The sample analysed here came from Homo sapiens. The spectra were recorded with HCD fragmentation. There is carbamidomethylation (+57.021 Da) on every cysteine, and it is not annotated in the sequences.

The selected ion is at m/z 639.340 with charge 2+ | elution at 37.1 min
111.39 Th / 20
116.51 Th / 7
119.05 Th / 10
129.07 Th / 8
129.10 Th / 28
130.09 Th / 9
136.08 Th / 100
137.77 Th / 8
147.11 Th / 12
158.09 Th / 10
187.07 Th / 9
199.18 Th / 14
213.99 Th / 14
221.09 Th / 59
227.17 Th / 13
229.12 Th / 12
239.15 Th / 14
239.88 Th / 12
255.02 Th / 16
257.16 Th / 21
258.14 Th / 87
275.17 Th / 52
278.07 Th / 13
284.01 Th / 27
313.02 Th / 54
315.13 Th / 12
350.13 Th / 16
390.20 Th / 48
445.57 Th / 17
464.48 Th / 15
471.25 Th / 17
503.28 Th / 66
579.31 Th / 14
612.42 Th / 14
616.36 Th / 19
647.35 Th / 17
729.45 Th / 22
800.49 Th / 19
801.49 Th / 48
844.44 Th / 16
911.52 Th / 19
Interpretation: YGEQALIIDQK
Confidence in the match: 99%
PTMs: none; Elemental formula: C57H92N14O19; Bonds covered: 9 of 10; Protein: Inactive peptidyl-prolyl cis-trans isomerase FKBP6 (FKBP6, O75344); Residues: 241-251; Order not shown by the fragments: Y1-G2
Annotation: Imm-Y (136.08), y2-NH3 (258.14), y4 (503.28), b2 (221.09), y2 (275.17), y3 (390.20), y1-H2O (129.10), y6 (729.45), y2-H2O (257.16), y8-NH3 (911.52), y7 (800.49), y5 (616.36), b3 (350.13), internal LI-CO (199.18), internal LI (227.17), y1 (147.11), internal ID (229.12), internal GEQ (315.13), y1-NH3 (130.09), internal GE (187.07)